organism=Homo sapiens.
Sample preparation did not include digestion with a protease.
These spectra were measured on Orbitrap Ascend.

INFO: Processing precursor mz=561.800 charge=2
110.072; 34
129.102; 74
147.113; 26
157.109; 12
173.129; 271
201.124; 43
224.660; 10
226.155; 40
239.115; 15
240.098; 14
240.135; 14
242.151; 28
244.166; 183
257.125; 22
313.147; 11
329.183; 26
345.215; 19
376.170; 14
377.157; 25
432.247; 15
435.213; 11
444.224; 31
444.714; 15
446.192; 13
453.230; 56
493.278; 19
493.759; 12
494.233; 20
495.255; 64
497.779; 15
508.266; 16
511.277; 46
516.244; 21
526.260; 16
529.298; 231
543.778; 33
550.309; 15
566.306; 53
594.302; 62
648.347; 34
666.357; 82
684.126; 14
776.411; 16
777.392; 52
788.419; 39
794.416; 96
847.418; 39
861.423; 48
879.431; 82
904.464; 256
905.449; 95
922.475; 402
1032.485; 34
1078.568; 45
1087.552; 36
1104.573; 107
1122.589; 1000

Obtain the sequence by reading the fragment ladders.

Taking the precursor at m/z 561.800 with its charge of 2+, we get a neutral mass of 1121.585 Da.

y ions, from the C-terminus, starting at water plus a proton (19.018):
y1 147.113: +128.095 = K
y2 244.166: +97.053 = P
y3 345.215: +101.049 = T
y4 432.247: +87.032 = S
y5 529.298: +97.051 = P
y6 666.357: +137.059 = H
y7 794.416: +128.059 = Q
y8 922.475: +128.059 = Q
Subtracting the last y ion from MH+: 200.12 = a gap that may be L/I + S, or T + V (this step gives no order)

Here is the b series, read from the N-terminus and starting from a proton (1.007):
b2 201.124: +200.117 = a gap that may be L/I + S, or T + V (this step gives no order)
b3 329.183: +128.059 = Q
b5 594.302: +265.119 = a gap that may be H + Q (this step gives no order)
b? 879.431: +285.129 = a gap that may be E + R, or V + W (this step gives no order)
MH+ - H2O - last b ion: 225.15 = a gap that may be K + P (this step gives no order)

Putting the steps together: <gap 200.117>QQHPSTPK. This is not a full sequence.

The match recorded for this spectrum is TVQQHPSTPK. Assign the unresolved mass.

200.117 = TV (calculated 200.116)
Total: 1121.583 Da calculated, 1121.585 Da from the precursor.

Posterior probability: 99%
Peak identities: 147.11: y1 +K; 244.17: y2 +P; 345.22: y3 +T; 432.25: y4 +S; 529.30: y5 +P; 666.36: y6 +H; 794.42: y7 +Q; 922.48: y8 +Q; 511.28: y9(2+) +V; 201.12: b2 +TV; 329.18: b3 +Q; 594.30: b5 +QH; 879.43: b8 +PST; 129.10: y1-H2O; 226.16: y2-H2O; 648.35: y6-H2O; 776.41: y7-H2O; 777.39: y7-NH3; 904.46: y8-H2O; 905.45: y8-NH3; 453.23: y8-NH3(2+); 861.42: b8-H2O; 173.13: a2; 566.31: a5; 1122.59: p; 257.13: internal QQ; 110.07: H immonium